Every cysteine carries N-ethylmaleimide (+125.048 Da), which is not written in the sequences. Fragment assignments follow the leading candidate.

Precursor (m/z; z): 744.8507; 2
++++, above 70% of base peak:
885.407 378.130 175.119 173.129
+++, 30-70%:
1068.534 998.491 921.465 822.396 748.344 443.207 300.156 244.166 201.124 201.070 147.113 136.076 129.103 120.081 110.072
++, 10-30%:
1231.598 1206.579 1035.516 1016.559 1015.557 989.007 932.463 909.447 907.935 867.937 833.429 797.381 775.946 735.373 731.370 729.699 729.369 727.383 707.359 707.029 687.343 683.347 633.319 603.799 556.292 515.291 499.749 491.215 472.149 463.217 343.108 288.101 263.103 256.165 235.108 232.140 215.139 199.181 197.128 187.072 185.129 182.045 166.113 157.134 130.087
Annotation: 175.12 [y1 +R], 633.32 [y5], 748.34 [y6 +D], 885.41 [y7 +H], 443.21 [y7^2], 998.49 [y8 +I], 499.75 [y8^2], 556.29 [y9^2 +I], 687.34 [y11^2 +FD], 263.10 [b2 +DF], 378.13 [b3 +D], 491.22 [b4 +I], 235.11 [a2], 463.22 [a4], 110.07 [imm(H)], 120.08 [imm(F)]
Peptide call: DFDIIHDEEISR, 99%
Formula: C64H97N17O24
Intensity explained: 37%
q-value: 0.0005
Organism: Drosophila melanogaster
Residues whose order the peaks leave open: E8-S11

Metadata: Species: Drosophila melanogaster. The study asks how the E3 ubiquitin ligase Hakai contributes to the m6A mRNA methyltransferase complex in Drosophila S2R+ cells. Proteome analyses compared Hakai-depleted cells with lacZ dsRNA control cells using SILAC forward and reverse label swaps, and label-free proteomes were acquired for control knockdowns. S2R+ cells depleted by dsRNA over 6 days, MG132 for 6 h before RIPA lysis; SILAC heavy/light lysates mixed 1:1, in-gel trypsin digestion, C18 StageTips; LC-MS/MS on Q Exactive Plus, MaxQuant quantification. Experimental condition: strain: S2R+; material: cells; genotype: control knockdown (lacZ dsRNA). Protein cleavage by trypsin. Instrument: Q Exactive Plus, HCD.